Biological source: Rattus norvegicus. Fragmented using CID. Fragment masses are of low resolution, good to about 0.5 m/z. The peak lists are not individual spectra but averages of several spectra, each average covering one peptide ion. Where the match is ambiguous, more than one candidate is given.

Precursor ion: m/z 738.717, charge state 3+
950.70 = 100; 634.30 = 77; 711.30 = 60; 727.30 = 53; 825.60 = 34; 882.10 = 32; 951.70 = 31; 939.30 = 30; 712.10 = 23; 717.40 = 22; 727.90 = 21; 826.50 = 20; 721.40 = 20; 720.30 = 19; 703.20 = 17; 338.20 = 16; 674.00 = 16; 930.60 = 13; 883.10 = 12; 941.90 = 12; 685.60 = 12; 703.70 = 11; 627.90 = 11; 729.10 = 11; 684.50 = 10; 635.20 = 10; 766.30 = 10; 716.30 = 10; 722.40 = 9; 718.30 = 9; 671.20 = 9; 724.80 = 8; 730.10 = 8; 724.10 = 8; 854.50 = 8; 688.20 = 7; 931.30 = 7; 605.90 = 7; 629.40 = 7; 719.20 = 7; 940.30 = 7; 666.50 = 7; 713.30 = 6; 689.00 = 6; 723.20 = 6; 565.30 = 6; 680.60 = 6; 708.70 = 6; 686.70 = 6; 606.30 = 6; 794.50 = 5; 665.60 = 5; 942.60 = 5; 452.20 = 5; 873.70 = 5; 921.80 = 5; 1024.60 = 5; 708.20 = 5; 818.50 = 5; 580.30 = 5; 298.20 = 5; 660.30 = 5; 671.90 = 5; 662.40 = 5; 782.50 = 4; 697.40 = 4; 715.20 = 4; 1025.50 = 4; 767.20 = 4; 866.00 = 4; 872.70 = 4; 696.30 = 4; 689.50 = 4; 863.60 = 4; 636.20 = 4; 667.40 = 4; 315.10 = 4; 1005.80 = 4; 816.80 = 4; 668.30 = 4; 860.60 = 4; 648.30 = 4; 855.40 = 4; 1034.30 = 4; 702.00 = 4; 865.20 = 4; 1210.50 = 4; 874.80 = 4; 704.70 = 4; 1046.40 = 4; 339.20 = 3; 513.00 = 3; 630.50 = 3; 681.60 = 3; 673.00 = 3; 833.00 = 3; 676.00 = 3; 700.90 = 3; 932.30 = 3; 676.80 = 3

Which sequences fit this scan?
WQHLTQPIWGLHHLEYR
Confidence: very strong

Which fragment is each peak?
y15++ (950.70) | y15+++ (634.30) | y11++ (711.30) | y13++ (825.60) | y14++ (882.10) | b15++ (939.30) | y5 (717.40) | y2 (338.20) | y5 M+1 (718.30) | y6 (854.50) | b4 (565.30) | b6 (794.50) | b3 (452.20) | y8 (1024.60) | y4 (580.30) | b2 (315.10) | y6 M+1 (855.40) | y9 (1210.50)

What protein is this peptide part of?
Sodium- and chloride-dependent creatine transporter 1 (Slc6a8, P28570), residues 591 to 607.